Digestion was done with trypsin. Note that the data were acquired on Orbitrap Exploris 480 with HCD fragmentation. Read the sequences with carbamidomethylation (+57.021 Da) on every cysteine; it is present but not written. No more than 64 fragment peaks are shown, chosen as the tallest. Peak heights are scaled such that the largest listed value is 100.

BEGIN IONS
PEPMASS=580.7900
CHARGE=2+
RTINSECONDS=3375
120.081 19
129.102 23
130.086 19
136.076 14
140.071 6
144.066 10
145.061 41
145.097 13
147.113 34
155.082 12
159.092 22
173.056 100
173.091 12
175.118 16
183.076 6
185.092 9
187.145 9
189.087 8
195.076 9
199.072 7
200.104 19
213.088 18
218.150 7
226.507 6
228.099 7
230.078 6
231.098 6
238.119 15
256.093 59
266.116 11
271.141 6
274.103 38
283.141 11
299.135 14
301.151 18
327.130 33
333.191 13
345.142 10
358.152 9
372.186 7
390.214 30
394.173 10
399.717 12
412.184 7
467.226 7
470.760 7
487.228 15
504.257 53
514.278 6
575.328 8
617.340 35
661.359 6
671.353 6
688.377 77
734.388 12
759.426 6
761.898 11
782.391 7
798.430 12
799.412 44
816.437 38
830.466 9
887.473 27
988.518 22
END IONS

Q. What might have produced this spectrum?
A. (carb)-ETAQAINGWK
Conf.: 90%
Lower-ranked matches: nothing close

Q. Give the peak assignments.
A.
y1+ 147.113
y2+ 333.191
y3+ 390.214
y4+ 504.257
y5+ 617.340
y6+ 688.377
y7+ 816.437
y8+ 887.473
y9+ 988.518
b1+ 173.056
b2+ 274.103
b3+ 345.142
y1-H2O+ 129.102
y1-NH3+ 130.086
y4-NH3+ 487.228
y6-NH3+ 671.353
y7-NH3+ 799.412
b2-H2O+ 256.093
b3-H2O+ 327.130
a1+ 145.061
internal TA-CO 145.097
internal TA-H2O 155.082
internal TA 173.091
internal AQ 200.104
internal AQA 271.141
internal TAQ-H2O 283.141
internal TAQ 301.151
internal NGW 358.152
internal TAQA 372.186
imm W 159.092

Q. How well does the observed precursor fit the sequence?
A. With a calculated m/z of 580.7884, the error comes to +2.8 ppm.

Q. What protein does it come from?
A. 60S ribosomal protein L17B (RPL17B, A0ABP0BR81, Sporothrix eucalyptigena), residues 31 to 40 (other genes whose proteins hold it: 1).

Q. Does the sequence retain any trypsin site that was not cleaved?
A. Missed cleavages: none.

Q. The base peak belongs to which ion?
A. m/z 173.056: b1+, the first residue (E), charge 1+.